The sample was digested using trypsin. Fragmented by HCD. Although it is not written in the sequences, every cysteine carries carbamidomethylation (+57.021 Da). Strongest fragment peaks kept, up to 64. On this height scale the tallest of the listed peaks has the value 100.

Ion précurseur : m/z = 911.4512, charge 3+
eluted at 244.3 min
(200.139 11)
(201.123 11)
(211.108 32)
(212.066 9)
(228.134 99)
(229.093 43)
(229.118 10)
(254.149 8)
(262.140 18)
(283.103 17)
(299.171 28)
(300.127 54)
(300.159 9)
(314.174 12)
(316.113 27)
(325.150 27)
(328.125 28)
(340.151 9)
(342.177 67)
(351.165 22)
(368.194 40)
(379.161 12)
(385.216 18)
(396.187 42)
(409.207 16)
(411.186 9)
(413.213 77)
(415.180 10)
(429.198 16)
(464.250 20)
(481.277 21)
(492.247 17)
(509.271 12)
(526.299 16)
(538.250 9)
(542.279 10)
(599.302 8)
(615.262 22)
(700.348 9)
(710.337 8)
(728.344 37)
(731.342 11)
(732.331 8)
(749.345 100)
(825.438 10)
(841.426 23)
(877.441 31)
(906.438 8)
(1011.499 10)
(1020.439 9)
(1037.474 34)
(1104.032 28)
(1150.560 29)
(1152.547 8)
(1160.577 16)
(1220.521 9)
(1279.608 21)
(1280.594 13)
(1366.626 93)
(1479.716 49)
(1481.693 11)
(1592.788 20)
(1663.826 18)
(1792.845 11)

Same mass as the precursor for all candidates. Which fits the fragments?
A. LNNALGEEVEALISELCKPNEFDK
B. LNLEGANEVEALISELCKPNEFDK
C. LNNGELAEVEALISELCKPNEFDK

Select A (LNNALGEEVEALISELCKPNEFDK).

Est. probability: 99%
Peak assignments:
200.139 a2
201.123 internal-IS
211.108 b2-NH3
228.134 b2
229.093 internal-NN
229.118 internal-EV
262.140 y2
299.171 internal-NAL
314.174 internal-EAL
316.113 internal-GEE
325.150 b3-NH3
342.177 b3
396.187 b4-NH3
409.207 y3
413.213 b4
415.180 internal-GEEV
429.198 internal-LGEE
509.271 b5-NH3
526.299 b5
538.250 y4
731.342 y6-H2O
749.345 y6
877.441 y7
1020.439 y8-NH3
1037.474 y8
1104.032 y19 2+
1150.560 y9
1160.577 y20 2+
1279.608 y10
1366.626 y11
1479.716 y12
1592.788 y13
1663.826 y14